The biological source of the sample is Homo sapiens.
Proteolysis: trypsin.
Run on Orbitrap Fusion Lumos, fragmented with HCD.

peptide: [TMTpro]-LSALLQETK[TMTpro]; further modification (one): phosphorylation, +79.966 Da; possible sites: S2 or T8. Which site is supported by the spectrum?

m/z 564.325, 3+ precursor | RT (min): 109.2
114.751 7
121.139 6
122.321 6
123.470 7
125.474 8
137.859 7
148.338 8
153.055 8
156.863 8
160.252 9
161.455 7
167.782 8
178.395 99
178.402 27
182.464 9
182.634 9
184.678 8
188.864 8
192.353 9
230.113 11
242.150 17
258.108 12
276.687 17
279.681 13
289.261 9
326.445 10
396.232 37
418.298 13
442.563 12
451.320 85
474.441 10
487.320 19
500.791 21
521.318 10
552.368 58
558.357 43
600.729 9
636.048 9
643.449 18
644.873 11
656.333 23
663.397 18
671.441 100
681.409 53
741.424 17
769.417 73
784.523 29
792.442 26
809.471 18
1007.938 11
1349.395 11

A fit to y2 at 552.368, y3 at 681.409 and b4 at 769.417 is obtained with S2 and not with T8. The modified residue is S2: [TMTpro]-LS[Phospho]ALLQETK[TMTpro].

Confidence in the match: 99%
Identified fragments:
451.320,y1
552.368,y2
276.687,y2++
681.409,y3
809.471,y4
418.298,b1
656.333,b3
769.417,b4
663.397,y3-H2O
792.442,y4-NH3
396.232,y4-H2O++
487.320,b2-H3PO4
558.357,b3-H3PO4
671.441,b4-H3PO4
784.523,b5-H3PO4
741.424,a4
230.113,int(QE-CO)
242.150,int(LQ)
258.108,int(QE)